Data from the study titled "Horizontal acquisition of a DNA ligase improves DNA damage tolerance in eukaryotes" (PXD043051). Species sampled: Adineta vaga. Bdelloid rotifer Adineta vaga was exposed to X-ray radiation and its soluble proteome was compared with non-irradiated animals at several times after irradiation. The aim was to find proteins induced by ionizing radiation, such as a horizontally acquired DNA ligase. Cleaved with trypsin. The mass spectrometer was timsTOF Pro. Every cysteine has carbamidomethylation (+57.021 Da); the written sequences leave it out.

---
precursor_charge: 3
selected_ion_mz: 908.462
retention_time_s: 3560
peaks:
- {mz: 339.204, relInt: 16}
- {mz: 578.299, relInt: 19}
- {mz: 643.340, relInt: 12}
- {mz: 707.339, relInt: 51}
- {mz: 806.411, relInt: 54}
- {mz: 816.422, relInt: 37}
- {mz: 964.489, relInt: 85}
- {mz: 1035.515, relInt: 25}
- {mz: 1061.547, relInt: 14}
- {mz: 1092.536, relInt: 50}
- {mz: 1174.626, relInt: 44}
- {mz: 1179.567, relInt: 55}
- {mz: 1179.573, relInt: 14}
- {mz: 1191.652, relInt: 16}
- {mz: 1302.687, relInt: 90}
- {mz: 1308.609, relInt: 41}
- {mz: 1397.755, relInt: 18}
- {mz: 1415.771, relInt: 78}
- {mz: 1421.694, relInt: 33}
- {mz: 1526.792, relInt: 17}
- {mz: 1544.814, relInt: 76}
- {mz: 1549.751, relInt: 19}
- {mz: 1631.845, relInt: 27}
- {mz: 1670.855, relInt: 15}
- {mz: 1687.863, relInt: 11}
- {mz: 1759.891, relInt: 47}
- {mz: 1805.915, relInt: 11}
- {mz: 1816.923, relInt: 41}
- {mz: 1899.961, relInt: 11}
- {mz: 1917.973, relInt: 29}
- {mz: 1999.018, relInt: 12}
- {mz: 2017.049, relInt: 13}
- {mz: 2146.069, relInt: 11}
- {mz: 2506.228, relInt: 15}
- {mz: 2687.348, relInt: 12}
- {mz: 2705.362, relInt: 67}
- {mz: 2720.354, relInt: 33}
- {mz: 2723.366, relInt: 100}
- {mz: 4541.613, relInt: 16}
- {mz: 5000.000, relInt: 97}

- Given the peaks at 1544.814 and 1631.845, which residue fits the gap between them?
  The observed gap, 87.031, agrees with the residue mass of serine (S), 87.032.

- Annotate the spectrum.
  578.299	y_5
707.339	y_6
806.411	y_7
1035.515	y_9
1092.536	y_10
1179.567	y_11
1308.609	y_12
1421.694	y_13
1549.751	y_14
1759.891	y_16
964.489	b_8
1061.547	b_9
1174.626	b_10
1302.687	b_11
1415.771	b_12
1544.814	b_13
1631.845	b_14
816.422	b_14²⁺
1816.923	b_16
1917.973	b_17
2017.049	b_18
2146.069	b_19
2506.228	b_22
1397.755	b_12-H2O
1526.792	b_13-H2O
1670.855	b_15-H2O
1899.961	b_17-H2O
1999.018	b_18-H2O
2723.366	parent
339.204	int(PLQ)

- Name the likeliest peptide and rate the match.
  KPAQYQTFPLQLESGQTVECTVAK
ID confidence: 99%